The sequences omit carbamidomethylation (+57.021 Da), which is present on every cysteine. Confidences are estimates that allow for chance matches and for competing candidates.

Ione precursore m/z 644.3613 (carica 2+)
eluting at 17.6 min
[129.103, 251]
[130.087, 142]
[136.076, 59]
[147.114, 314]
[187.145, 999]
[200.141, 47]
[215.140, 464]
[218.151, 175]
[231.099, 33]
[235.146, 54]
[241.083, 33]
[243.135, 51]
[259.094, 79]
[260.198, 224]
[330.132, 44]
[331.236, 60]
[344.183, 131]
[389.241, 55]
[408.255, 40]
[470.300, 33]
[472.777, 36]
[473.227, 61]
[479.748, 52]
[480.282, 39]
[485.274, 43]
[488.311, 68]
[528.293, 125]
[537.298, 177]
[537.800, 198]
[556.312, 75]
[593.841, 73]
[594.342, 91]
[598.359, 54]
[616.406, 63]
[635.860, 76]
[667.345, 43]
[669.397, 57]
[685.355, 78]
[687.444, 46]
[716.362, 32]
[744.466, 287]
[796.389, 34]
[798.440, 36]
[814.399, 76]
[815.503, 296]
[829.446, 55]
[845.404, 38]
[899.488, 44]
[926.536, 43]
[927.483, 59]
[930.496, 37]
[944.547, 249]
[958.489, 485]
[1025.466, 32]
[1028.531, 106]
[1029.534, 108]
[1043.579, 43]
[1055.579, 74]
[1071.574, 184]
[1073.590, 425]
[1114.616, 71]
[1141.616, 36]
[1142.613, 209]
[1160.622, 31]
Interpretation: TLEEAGAKVEIK (confident, 99%)
Theoretical neutral mass: 1286.7082 Da; Precursor mass error: -0.1 ppm; Share of listed intensity explained: 71%; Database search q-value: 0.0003; Residues whose order the peaks leave open: none
Fragment matches:
[129.103, 251] <y_1-H2O>
[130.087, 142] <y_1-NH3>
[136.076, 59] <unknown>
[147.114, 314] <y_1>
[187.145, 999] <a_2>
[200.141, 47] <int AK>
[215.140, 464] <b_2>
[218.151, 175] <unknown>
[231.099, 33] <int EE-CO>
[235.146, 54] <unknown>
[241.083, 33] <int EE-H2O>
[243.135, 51] <int LE>
[259.094, 79] <int EE>
[260.198, 224] <y_2>
[330.132, 44] <int EEA>
[331.236, 60] <unknown>
[344.183, 131] <b_3>
[389.241, 55] <y_3>
[408.255, 40] <y_8²⁺>
[470.300, 33] <y_4-H2O>
[472.777, 36] <y_9²⁺>
[473.227, 61] <b_4>
[479.748, 52] <unknown>
[480.282, 39] <unknown>
[485.274, 43] <unknown>
[488.311, 68] <y_4>
[528.293, 125] <y_10-H2O²⁺>
[537.298, 177] <y_10²⁺>
[537.800, 198] <y_10²⁺ isotope>
[556.312, 75] <unknown>
[593.841, 73] <y_11²⁺>
[594.342, 91] <y_11²⁺ isotope>
[598.359, 54] <unknown>
[616.406, 63] <y_5>
[635.860, 76] <unknown>
[667.345, 43] <unknown>
[669.397, 57] <unknown>
[685.355, 78] <unknown>
[687.444, 46] <y_6>
[716.362, 32] <unknown>
[744.466, 287] <y_7>
[796.389, 34] <unknown>
[798.440, 36] <unknown>
[814.399, 76] <unknown>
[815.503, 296] <y_8>
[829.446, 55] <unknown>
[845.404, 38] <unknown>
[899.488, 44] <b_9>
[926.536, 43] <y_9-H2O>
[927.483, 59] <unknown>
[930.496, 37] <unknown>
[944.547, 249] <y_9>
[958.489, 485] <unknown>
[1025.466, 32] <unknown>
[1028.531, 106] <b_10>
[1029.534, 108] <b_10 isotope>
[1043.579, 43] <unknown>
[1055.579, 74] <y_10-H2O>
[1071.574, 184] <unknown>
[1073.590, 425] <y_10>
[1114.616, 71] <unknown>
[1141.616, 36] <b_11>
[1142.613, 209] <unknown>
[1160.622, 31] <unknown>
Apparently also in the isolation window: ITDRETLEIAK (2+), giving 218.151 [y_2]; 331.236 [y_3]; 716.362 [b_6]; 829.446 [b_7]; 958.489 [b_8]; 1071.574 [b_9]; 1142.613 [b_10]

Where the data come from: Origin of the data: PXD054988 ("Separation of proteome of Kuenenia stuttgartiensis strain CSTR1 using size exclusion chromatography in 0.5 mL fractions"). The biological source of the sample is Candidatus Kuenenia stuttgartensis. The sample: run type: fraction series; strain: CSTR1; material: cell extract; extract: size exclusion fraction F3 (0.5 mL); fraction: F3. Enzyme: trypsin. How were the spectra acquired? On Orbitrap Fusion, using HCD.